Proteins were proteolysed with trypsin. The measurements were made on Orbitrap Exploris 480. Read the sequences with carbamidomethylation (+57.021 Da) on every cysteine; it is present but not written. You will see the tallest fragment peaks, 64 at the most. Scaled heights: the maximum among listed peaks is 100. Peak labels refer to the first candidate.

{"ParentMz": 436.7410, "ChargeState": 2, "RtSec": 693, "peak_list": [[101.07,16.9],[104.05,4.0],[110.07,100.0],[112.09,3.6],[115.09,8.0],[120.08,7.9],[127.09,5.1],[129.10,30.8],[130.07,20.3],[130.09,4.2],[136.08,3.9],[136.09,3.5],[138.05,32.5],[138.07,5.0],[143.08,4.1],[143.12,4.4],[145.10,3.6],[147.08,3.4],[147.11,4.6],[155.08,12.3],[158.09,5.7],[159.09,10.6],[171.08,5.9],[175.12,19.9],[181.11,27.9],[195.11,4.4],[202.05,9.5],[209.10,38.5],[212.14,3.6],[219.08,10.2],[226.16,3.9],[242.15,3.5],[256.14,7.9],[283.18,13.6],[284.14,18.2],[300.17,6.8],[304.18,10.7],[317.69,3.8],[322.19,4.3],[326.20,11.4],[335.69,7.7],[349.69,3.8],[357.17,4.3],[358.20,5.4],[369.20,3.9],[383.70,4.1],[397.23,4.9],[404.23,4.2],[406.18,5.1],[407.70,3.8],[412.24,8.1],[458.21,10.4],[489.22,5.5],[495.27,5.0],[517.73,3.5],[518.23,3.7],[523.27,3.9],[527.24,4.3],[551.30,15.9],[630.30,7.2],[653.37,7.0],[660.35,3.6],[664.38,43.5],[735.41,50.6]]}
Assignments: 110.07 (Imm-H), 735.41 (y7), 664.38 (y6), 209.10 (b2), 181.11 (a2), 175.12 (y1), 551.30 (y5), 304.18 (b3-H2O), 115.09 (internal AA-CO), 120.08 (Imm-F), 300.17 (y3-NH3), 158.09 (y1-NH3), 322.19 (b3), 143.08 (internal AA), 112.09 (Imm-R-NH3)
Suggested sequence: HALSFAAR (prob. 95%)
Molecular formula: C39H61N13O10 | Calculated monoisotopic mass: 871.4664 Da | Error: +1.2 ppm | Explained intensity: 48% | Measured neutral mass: 871.467 Da | Residues whose order the peaks leave open: S4-A7